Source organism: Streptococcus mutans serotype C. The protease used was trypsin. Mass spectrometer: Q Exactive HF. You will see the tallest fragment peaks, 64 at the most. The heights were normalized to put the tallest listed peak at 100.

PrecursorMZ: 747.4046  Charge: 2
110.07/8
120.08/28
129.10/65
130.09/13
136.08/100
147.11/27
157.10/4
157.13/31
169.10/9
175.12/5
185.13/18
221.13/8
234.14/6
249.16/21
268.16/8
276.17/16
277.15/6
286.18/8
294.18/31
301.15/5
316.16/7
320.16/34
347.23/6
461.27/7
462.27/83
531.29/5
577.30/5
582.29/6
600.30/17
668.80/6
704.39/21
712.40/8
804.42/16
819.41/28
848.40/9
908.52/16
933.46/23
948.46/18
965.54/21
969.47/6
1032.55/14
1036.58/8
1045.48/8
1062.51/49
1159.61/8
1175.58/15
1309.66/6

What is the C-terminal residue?
K (lysine).

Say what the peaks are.
147.11 y1
294.18 y2
462.27 y4
577.30 y5
933.46 y8
531.29 y9^2
1309.66 y11
185.13 b2
286.18 b3
804.42 b7
1032.55 b9
129.10 y1-18
130.09 y1-17
276.17 y2-18
277.15 y2-17
268.16 b3-18
157.13 a2
316.16 int. PAF
120.08 F immonium

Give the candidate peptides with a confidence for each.
AITFKENLDPAFK (confident)
Further peaks fit a co-eluting peptide: GVYLNEDGSVNLSK (2+), giving b2 157.10, y2 234.14, b3 320.16, y3 347.23, y4 461.27, y7 704.39, y8 819.41, y9 948.46, y10 1062.51, y11 1175.58